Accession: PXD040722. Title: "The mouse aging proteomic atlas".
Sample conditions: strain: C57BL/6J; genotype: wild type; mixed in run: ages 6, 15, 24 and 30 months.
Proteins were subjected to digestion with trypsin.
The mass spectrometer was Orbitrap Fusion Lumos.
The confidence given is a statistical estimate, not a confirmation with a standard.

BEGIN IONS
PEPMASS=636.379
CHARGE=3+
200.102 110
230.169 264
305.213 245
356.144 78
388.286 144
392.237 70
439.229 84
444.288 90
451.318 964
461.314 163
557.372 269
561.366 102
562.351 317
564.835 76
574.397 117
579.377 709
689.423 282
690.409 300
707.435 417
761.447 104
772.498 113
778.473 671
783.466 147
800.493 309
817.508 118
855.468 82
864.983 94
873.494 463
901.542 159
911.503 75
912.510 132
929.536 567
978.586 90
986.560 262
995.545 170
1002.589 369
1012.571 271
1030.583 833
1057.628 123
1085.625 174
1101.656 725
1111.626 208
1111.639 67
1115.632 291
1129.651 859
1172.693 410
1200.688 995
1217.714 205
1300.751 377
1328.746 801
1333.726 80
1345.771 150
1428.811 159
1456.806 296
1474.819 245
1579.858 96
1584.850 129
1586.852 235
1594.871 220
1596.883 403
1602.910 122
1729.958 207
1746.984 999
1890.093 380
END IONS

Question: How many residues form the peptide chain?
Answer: It has 11 residues.

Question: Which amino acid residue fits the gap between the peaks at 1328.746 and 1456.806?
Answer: The gap equals 128.060 and corresponds to glutamine (Q), which has a residue mass of 128.059.

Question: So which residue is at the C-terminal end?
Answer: K = lysine.

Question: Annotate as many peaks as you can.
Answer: [(200.10, "int AQ"), (305.21, "whole tag"), (356.14, "int PEE"), (392.24, "b4-NH3++"), (451.32, "y1"), (461.31, "b1"), (557.37, "b2-NH3"), (561.37, "y2-H2O"), (562.35, "y2-NH3"), (574.40, "b2"), (579.38, "y2"), (689.42, "y3-H2O"), (690.41, "y3-NH3"), (707.44, "y3"), (761.45, "y4-NH3"), (772.50, "a4"), (778.47, "y4"), (783.47, "b4-NH3"), (800.49, "b4"), (901.54, "a5"), (912.51, "b5-NH3"), (929.54, "b5"), (978.59, "y6"), (1002.59, "a6"), (1012.57, "b6-H2O"), (1030.58, "b6"), (1101.66, "a7"), (1111.64, "b7-H2O"), (1129.65, "b7"), (1172.69, "a8"), (1200.69, "b8"), (1300.75, "a9"), (1328.75, "b9"), (1333.73, "y9"), (1428.81, "y10-H2O"), (1456.81, "b10")]

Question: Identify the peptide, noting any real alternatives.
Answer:
* (tmtpro)-RLPEETVAQQK(tmtpro) 0.99

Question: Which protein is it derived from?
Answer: Ladinin-1 (Lad1, P57016), residues 170 to 180.

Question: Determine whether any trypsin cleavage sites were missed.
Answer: Missed after R1; count 1.

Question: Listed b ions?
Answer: b1, b2, b4, b5, b6, b7, b8, b9 and b10.

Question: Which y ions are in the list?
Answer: y1, y2, y3, y4, y6 and y9.